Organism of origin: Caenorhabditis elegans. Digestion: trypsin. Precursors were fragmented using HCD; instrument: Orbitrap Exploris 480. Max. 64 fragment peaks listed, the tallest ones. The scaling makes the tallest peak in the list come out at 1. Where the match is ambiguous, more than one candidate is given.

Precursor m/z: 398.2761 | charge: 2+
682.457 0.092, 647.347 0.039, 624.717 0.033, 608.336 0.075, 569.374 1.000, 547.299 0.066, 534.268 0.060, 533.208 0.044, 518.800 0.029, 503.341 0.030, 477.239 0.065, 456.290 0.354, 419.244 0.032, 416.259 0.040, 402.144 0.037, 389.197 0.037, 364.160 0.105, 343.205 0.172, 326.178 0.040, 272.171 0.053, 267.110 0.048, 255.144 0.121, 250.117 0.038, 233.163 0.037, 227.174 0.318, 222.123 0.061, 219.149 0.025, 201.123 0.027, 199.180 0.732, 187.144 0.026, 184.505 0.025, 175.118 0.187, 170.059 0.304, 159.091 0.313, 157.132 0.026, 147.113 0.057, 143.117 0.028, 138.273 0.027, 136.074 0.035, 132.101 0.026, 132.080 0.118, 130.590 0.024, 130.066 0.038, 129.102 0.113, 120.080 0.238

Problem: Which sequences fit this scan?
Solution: LILLAPR - firm

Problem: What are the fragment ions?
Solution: 569.374 y5; 199.180 a2; 456.290 y4; 227.174 b2; 175.118 y1; 343.205 y3; 255.144 y2-NH3; 682.457 y6; 272.171 y2; 326.178 y3-NH3

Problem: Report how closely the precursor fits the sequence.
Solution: Calculated m/z: 398.2762; error: -0.2 ppm.